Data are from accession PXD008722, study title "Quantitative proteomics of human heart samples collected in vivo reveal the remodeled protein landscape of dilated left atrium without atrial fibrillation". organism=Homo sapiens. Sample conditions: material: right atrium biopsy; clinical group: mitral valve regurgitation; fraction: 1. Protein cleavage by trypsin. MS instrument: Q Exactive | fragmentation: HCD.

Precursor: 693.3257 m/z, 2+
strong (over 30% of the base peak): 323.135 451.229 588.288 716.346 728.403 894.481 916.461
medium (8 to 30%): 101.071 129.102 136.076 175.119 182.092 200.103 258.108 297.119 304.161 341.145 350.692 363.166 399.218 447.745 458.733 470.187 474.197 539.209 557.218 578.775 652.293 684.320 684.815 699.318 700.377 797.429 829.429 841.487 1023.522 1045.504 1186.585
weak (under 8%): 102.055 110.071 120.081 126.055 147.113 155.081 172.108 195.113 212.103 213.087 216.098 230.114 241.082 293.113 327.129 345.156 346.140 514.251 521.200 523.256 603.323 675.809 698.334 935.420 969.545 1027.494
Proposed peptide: (pyro)-QTQESIQHFER - high
Mods: cyclisation to pyroglutamate on the N-terminus
Formula: C59H88N18O21
Mass error: -0.2 ppm
Intensity explained: 52%
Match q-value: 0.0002
Protein match: Putative monooxygenase p33MONOX (KIAA1191, Q96A73)
Position in protein: 113-123
Taxon: Homo sapiens
Measured neutral mass: 1384.637 Da
Order not fixed by the main ion series: Q1-T2
Peak assignments:
* 588.288 = y4+
* 716.346 = y5+
* 916.461 = y7+
* 323.135 = b3-H2O+
* 451.229 = y3+
* 175.119 = y1+
* 829.429 = y6+
* 341.145 = b3+
* 1045.504 = y8+
* 101.071 = imm Q
* 470.187 = b4+
* 539.209 = b5-H2O+
* 258.108 = internal QE
* 304.161 = y2+
* 684.815 = parent-NH3++
* 557.218 = b5+
* 699.318 = y5-NH3+
* 458.733 = y7++
* 684.320 = parent-H2O++
* 578.775 = y9-NH3++
* 652.293 = b6-H2O+
* 110.071 = imm H
* 1027.494 = y8-H2O+
* 213.087 = b2+
* 102.055 = imm E
* 935.420 = b8+
* 523.256 = y8++
* 120.081 = imm F
* 212.103 = internal TQ-H2O
* 514.251 = y8-H2O++
* 698.334 = y5-H2O+
* 230.114 = internal TQ
Another precursor seems to contribute: QAYEPPPPPAYR, 2+, precursor 693.35. Ions: b2+ 200.103, b3+ 363.166, y5+ 603.323, y6+ 700.377, y7+ 797.429, y8+ 894.481, y9+ 1023.522, y10+ 1186.585